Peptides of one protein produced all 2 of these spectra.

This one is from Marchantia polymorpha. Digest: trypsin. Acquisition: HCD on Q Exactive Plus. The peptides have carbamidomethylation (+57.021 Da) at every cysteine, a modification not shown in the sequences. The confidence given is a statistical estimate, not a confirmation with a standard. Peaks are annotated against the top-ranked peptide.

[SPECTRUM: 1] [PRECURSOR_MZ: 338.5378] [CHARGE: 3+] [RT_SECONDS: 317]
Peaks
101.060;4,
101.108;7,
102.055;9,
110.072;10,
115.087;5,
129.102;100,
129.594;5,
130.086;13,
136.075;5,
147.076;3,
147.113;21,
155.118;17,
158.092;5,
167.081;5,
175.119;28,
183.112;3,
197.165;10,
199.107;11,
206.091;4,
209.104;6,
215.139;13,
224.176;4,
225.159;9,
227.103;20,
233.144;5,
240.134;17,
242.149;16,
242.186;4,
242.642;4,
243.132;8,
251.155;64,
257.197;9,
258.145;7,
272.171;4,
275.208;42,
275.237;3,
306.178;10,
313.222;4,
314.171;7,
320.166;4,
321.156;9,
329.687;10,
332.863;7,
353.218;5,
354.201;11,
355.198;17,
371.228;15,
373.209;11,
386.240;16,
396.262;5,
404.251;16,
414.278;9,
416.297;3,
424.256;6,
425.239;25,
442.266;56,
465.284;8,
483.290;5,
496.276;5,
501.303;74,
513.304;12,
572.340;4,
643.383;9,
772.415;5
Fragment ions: 147.113: y1 +K; 275.208: y2 +K; 404.251: y3 +E; 501.303: y4 +P; 251.155: y4^2; 572.340: y5 +A; 643.383: y6 +A; 772.415: y7 +E; 258.145: y7^3; 242.186: b2 +KL; 371.228: b3 +E; 442.266: b4 +A; 513.304: b5 +A; 129.102: y1-H2O; 130.086: y1-NH3; 257.197: y2-H2O; 129.594: y2-NH3^2; 386.240: y3-H2O; 483.290: y4-H2O; 242.149: y4-H2O^2; 242.642: y4-NH3^2; 224.176: b2-H2O; 225.159: b2-NH3; 353.218: b3-H2O; 354.201: b3-NH3; 424.256: b4-H2O; 425.239: b4-NH3; 496.276: b5-NH3; 101.108: a1; 332.863: precursor-NH3^3; 199.107: int. PE-CO; 215.139: int. LE-CO; 227.103: int. PE; 240.134: int. AAP; 243.132: int. LE; 314.171: int. LEA; 355.198: int. PEK; 102.055: Imm-E
Call: KLEAAPEKK
Estimated probability: 99%

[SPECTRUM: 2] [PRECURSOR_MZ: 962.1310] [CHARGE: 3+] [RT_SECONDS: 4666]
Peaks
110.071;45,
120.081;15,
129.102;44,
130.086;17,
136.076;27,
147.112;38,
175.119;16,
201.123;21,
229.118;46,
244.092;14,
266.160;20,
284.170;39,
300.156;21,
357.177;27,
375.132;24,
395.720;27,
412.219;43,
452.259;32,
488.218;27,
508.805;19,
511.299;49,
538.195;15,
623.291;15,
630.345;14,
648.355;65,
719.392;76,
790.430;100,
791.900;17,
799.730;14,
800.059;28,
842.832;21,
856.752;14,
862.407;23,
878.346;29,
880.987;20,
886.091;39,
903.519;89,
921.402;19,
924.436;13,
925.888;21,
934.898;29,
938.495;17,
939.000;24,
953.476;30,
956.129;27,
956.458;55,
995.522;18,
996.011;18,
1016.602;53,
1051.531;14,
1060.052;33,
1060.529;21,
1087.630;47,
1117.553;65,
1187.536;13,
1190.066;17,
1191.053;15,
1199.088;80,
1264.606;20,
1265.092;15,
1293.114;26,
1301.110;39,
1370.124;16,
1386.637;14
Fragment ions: 147.112: y1 +K; 284.170: y2 +H; 511.299: y5 +GAV; 648.355: y6 +H; 719.392: y7 +A; 790.430: y8 +A; 395.720: y8^2; 903.519: y9 +L; 452.259: y9^2; 1016.602: y10 +I; 508.805: y10^2; 1087.630: y11 +A; 880.987: y17^2; 938.495: y18^2 +D; 995.522: y19^2 +N; 1060.052: y20^2 +E; 1117.553: y21^2 +D; 1199.088: y22^2 +Y; 1264.606: y23^2 +M; 1293.114: y24^2 +G; 886.091: y25^3 +A; 924.436: y26^3 +D; 229.118: b2 +LD; 300.156: b3 +A; 357.177: b4 +G; 488.218: b5 +M; 842.832: b15^2; 934.898: b17^2 +LA; 1187.536: b22^2; 1301.110: b25^2 +GAV; 129.102: y1-H2O; 130.086: y1-NH3; 266.160: y2-H2O; 1051.531: y20-NH3^2; 1190.066: y22-H2O^2; 925.888: b17-H2O^2; 201.123: a2; 956.129: precursor-H2O^3; 956.458: precursor-NH3^3; 244.092: int. EN; 375.132: int. DAGM; 110.071: Imm-H; 136.076: Imm-Y; 939.000: y18^2 iso1
Call: LDAGMYDENDTKDDTLAILAAHGAVHK
Estimated probability: 99%

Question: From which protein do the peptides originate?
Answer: LysM domain-containing protein (AXG93_4448s1050, A0A176VD03).